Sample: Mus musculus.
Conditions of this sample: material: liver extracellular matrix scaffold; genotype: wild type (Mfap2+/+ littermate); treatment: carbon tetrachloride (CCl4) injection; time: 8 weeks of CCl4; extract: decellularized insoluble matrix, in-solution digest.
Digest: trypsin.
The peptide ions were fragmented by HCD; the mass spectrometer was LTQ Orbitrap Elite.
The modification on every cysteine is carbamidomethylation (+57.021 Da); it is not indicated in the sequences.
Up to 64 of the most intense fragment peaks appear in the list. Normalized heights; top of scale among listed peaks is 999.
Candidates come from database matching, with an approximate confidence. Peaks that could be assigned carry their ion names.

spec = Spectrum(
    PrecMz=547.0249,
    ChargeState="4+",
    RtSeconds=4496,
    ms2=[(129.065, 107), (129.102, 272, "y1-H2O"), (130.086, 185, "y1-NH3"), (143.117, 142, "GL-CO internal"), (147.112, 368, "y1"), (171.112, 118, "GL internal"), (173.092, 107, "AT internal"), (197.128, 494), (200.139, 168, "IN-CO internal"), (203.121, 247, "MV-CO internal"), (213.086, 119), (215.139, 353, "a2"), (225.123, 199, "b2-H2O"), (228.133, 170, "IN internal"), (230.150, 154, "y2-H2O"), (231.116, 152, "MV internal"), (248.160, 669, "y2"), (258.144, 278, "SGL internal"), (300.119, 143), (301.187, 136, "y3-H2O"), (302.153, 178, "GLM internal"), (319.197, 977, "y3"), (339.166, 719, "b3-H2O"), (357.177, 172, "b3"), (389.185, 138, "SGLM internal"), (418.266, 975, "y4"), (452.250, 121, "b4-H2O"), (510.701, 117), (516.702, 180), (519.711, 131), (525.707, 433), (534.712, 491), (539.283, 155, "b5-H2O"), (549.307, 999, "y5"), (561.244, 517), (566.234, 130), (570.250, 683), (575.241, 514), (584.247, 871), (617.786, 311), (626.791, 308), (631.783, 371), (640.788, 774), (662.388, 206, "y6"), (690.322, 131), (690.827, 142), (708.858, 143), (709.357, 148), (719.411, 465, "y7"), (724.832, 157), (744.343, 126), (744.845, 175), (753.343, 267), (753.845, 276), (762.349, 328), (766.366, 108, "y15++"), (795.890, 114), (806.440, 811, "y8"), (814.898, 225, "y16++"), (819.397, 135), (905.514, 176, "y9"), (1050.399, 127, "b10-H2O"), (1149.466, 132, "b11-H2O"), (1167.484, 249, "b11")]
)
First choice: EINLSPDSSSVIVSGLMVATK + a calcium ion in place of two protons (+37.947 Da) (site open)
Probability correct: 90%
Measured neutral mass: 2184.070 Da